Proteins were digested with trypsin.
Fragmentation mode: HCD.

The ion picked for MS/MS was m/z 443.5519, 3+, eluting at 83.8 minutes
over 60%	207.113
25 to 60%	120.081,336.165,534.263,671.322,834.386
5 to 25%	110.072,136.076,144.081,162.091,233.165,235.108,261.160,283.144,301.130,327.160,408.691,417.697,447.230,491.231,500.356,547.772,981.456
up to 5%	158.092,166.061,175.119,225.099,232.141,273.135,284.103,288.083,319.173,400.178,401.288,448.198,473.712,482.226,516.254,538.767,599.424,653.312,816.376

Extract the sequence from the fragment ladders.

At charge 3+, a precursor m/z of 443.5519 gives a neutral mass of 1327.634 Da.

y series, read from the C-terminus, beginning at water plus a proton (19.018):
y1 175.119: +156.101 = R
y2 232.141: +57.022 = G
y3 319.173: +87.032 = S
y4 447.230: +128.057 = Q
y5 534.263: +87.033 = S
y6 671.322: +137.059 = H
y7 834.386: +163.064 = Y
y8 981.456: +147.070 = F
End of the y ladder to MH+: 347.19 = a stretch that the mass alone does not identify

Putting the steps together: (347.19 Da)FYHSQSGR. This is not a full sequence.

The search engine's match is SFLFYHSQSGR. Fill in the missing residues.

Gap 347.19 -> SFL (347.185)
Its calculated mass is 1327.631 Da, and the precursor gives 1327.634.

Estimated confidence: near certain, 99%
Fragment assignments: {"110.072": "Imm-H", "120.081": "Imm-F", "136.076": "Imm-Y", "158.092": "y1-NH3+", "175.119": "y1+", "207.113": "a2+", "225.099": "internal HS", "232.141": "y2+", "233.165": "internal FL-CO", "235.108": "b2+", "261.160": "internal FL", "273.135": "internal YH-CO", "301.130": "internal YH", "319.173": "y3+", "327.160": "y6-H2O++", "336.165": "y6++", "408.691": "y7-H2O++", "417.697": "y7++", "447.230": "y4+", "448.198": "internal FYH", "482.226": "y8-H2O++", "491.231": "y8++", "516.254": "y5-H2O+", "534.263": "y5+", "538.767": "y9-H2O++", "547.772": "y9++", "653.312": "y6-H2O+", "671.322": "y6+", "816.376": "y7-H2O+", "834.386": "y7+", "981.456": "y8+"}